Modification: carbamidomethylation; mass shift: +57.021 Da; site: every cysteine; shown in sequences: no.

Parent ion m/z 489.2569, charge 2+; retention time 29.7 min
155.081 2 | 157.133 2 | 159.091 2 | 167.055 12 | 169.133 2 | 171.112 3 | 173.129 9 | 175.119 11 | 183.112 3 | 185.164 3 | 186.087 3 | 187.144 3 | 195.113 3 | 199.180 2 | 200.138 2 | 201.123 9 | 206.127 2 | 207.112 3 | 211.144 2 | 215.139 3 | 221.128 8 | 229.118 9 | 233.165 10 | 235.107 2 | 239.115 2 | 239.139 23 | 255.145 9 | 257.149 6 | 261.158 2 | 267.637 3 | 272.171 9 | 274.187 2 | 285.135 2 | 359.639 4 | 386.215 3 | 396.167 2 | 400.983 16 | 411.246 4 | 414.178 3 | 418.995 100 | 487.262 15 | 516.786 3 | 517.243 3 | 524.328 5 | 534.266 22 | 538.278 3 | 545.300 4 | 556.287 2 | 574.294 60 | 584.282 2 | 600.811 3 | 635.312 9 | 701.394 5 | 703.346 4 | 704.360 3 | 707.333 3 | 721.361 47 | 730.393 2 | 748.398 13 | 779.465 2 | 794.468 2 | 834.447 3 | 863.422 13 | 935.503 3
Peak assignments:
- y1 +R, 175.119
- y2 +P, 272.171
- y3 +N, 386.215
- y4 +T, 487.262
- y5 +S, 574.294
- y6 +F, 721.361
- y7 +L, 834.447
- b2 +[+42.0106]-TL, 257.149
- y2-NH3, 255.145
- y5-H2O, 556.287
- y6-H2O, 703.346
- b2-H2O, 239.139
Suggested sequence: [+42.0106]-TLFSTNPR, 0.99
Modifications: acetylation on the N-terminus
Chemical formula: C43H68N12O14
Calculated monoisotopic mass: 976.4978 Da
Explained intensity: 36%
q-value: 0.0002
Source protein: Carbonic anhydrase (LOC104249330, A0A1U7YZ98)
Measured neutral mass: 976.499 Da
Residues whose order the peaks leave open: none

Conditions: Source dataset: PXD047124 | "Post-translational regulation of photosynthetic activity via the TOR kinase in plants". This sample is of Nicotiana benthamiana origin. Experimental condition: material: leaf. The digesting enzyme was trypsin. Recorded with HCD fragmentation (instrument: Q Exactive).